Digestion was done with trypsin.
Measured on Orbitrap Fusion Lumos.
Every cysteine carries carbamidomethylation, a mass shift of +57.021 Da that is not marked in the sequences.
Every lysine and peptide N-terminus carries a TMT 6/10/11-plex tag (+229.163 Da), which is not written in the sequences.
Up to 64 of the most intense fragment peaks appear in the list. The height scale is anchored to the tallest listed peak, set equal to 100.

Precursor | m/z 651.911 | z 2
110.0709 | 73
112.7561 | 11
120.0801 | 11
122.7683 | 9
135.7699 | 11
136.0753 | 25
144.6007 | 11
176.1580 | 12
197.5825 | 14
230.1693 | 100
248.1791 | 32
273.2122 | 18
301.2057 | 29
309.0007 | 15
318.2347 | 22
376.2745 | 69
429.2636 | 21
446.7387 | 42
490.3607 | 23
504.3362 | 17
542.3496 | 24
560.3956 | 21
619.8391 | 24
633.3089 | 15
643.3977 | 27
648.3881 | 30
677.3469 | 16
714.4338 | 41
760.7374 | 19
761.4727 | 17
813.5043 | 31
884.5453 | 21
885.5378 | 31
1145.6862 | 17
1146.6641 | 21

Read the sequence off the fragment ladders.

With m/z 651.911 and charge 2+, the precursor has a neutral mass of 1301.807 Da.

y series, C-terminal residue first, counted from water plus a proton (19.018):
y1 376.2745: +357.2567 = K(+229.16)
y2 504.3362: +128.0617 = Q
y4 648.3881: +144.0519 = a mass that would fit G + S
y5 761.4727: +113.0846 = L/I
From the end of the y ladder to the whole peptide (MH+): 541.34 = an open gap

b series, read from the N-terminus, starting from a proton (1.007):
b1 301.2057: +300.1984 = A with the terminal +229.16
b2 429.2636: +128.0579 = Q
b3 542.3496: +113.0860 = L/I

Putting the steps together: AQLL[144.0519]QK. This is not a full sequence. Mass does not tell L from I, so L stands for either.

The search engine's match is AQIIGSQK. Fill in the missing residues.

GS accounts for the 144.0519 gap (calc. 144.053).
The whole peptide comes to 1301.807 Da, against 1301.807 measured.

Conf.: confident, 99%
What each peak is: 376.2745 y1, 504.3362 y2, 648.3881 y4, 761.4727 y5, 301.2057 b1, 429.2636 b2, 542.3496 b3, 273.2122 a1, 643.3977 prec-NH3²⁺, 230.1693 tag ion